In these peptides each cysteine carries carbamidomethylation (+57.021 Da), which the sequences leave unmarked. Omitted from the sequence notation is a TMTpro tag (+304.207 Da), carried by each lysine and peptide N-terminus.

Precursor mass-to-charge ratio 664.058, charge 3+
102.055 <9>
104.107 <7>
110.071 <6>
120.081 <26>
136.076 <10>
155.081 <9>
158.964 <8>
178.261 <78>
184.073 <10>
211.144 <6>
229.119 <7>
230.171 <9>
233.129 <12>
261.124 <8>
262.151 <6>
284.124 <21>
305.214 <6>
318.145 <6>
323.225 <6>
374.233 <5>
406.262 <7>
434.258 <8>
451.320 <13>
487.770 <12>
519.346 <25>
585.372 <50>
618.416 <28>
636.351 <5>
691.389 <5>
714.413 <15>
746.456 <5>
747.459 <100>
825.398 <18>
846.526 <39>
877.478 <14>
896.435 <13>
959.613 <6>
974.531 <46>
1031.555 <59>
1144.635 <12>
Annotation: 262.15 y2 | 585.37 y5 | 714.41 y6 | 877.48 y7 | 974.53 y8 | 487.77 y8++ | 1031.56 y9 | 1144.64 y10 | 406.26 b1 | 519.35 b2 | 618.42 b3 | 747.46 b4 | 846.53 b5 | 959.61 b6 | 155.08 int(GP) | 211.14 int(PL) | 229.12 int(VE) | 233.13 int(PY-CO) | 261.12 int(PY) | 318.15 int(GPY) | 102.06 imm E | 136.08 imm Y | 305.21 tag ion
Leading candidate: TLVEVLGPYEPLLSR, probability 0.99
Calculated mass: 1989.1471 Da; Share of listed intensity explained: 67%; Bond coverage: 11 of 14; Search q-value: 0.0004; From protein: Reticulophagy regulator 3 (Retreg3, Q9CQV4); Position in protein: 41-55; Taxon: Mus musculus; Order not fixed by the main ion series: P11-L13, S14-R15

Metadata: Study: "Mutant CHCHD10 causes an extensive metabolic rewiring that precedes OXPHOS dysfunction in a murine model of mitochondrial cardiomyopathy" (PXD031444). Origin (species): Mus musculus. The sample: material: heart. The protein sample was treated with trypsin for digestion. Note that the data were acquired on Orbitrap Fusion Lumos with HCD fragmentation.